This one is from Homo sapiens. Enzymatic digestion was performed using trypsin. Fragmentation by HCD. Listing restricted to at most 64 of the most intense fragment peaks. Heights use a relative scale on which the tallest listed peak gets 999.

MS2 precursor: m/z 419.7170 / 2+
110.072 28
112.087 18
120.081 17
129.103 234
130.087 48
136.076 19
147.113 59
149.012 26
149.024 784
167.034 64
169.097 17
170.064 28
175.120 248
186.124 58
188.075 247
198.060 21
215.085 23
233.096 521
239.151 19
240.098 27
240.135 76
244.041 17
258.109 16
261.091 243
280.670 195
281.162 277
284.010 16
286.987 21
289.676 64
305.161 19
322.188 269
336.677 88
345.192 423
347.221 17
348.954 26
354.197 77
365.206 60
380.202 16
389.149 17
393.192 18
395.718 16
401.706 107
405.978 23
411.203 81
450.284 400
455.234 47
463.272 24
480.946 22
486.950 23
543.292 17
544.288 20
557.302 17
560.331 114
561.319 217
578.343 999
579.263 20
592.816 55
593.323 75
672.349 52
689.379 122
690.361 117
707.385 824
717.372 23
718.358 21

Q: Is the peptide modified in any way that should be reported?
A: No, none.

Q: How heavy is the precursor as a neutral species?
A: With 1.00728 as the proton mass, (m/z − 1.00728) × 2 = 837.419 Da.

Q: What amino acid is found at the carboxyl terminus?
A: R (arginine).

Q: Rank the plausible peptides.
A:
- MEQKFR - 0.98

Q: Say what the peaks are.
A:
Imm-R-NH3	112.087
Imm-F	120.081
y1	175.120
a2	233.096
EQ-H2O internal	240.098
EQ internal	258.109
b2	261.091
y4-NH3 2+	281.162
y4 2+	289.676
y2-NH3	305.161
y2	322.188
y5-H2O 2+	345.192
y5 2+	354.197
b3	389.149
precursor-NH3 2+	411.203
y3	450.284
y4-H2O	560.331
y4-NH3	561.319
y4	578.343
y5-H2O	689.379
y5-NH3	690.361
y5	707.385

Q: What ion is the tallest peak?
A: At m/z 578.343: y4, corresponding to the last 4 residues (QKFR), charge 1+.

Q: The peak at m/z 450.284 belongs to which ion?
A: m/z 450.284 is due to y3, that is, the last 3 residues (KFR), charge 1+.

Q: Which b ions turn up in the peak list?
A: b2 and b3.

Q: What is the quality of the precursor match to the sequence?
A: Calc. m/z 419.7156, error +3.3 ppm.